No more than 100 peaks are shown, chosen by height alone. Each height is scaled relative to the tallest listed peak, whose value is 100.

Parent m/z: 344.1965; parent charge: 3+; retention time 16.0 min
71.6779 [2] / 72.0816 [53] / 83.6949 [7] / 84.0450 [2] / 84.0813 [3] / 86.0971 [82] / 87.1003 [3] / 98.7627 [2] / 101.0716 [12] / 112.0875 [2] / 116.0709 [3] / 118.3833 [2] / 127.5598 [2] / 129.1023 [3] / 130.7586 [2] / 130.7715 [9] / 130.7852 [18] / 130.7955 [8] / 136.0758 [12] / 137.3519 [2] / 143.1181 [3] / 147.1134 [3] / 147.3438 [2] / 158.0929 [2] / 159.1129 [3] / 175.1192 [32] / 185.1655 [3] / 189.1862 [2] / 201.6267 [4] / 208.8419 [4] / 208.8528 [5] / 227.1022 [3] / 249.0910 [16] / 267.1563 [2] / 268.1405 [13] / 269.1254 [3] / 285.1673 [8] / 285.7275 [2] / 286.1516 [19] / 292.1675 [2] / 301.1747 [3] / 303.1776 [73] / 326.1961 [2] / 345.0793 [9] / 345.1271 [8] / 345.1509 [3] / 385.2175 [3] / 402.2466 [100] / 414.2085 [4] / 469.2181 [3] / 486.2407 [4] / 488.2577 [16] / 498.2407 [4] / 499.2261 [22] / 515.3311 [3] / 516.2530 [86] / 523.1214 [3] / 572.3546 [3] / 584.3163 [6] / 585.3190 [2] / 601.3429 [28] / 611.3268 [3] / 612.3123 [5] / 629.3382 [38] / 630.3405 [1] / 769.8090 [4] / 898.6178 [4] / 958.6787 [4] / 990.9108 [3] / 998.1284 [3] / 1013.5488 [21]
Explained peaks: 72.0816 -> immonium V; 84.0450 -> immonium Q-NH3; 86.0971 -> immonium L/I; 87.1003 -> immonium L/I 13C; 101.0716 -> a1; 112.0875 -> immonium R-NH3; 158.0929 -> y1-NH3; 175.1192 -> y1; 201.6267 -> y3^2; 267.1563 -> b2-H2O; 268.1405 -> b2-NH3; 285.1673 -> b2; 286.1516 -> y2-NH3; 303.1776 -> y2; 385.2175 -> y3-NH3; 402.2466 -> y3; 488.2577 -> a5; 498.2407 -> b5-H2O; 499.2261 -> b5-NH3; 515.3311 -> y4; 516.2530 -> b5; 572.3546 -> y5; 601.3429 -> a6; 611.3268 -> b6-H2O; 612.3123 -> b6-NH3; 629.3382 -> b6; 630.3405 -> b6 13C
Rank 1: QRSSGLVQR, probability 0.99
Mass error: -0.3 ppm; Matched intensity: 75%; Backbone bonds with an ion: 6 of 8; Source protein: Golgi phosphoprotein 3 (GOLPH3, Q9H4A6); Location: 6-14

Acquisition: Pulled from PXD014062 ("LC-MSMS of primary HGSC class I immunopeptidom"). Taxon: Homo sapiens. The sample: material: ovarian tumor tissue; clinical group: high-grade serous ovarian carcinoma; extract: MHC class I immunoprecipitated peptides (W6/32). No protease digestion was performed before the peptides were measured. The instrument in this experiment was Q Exactive HF.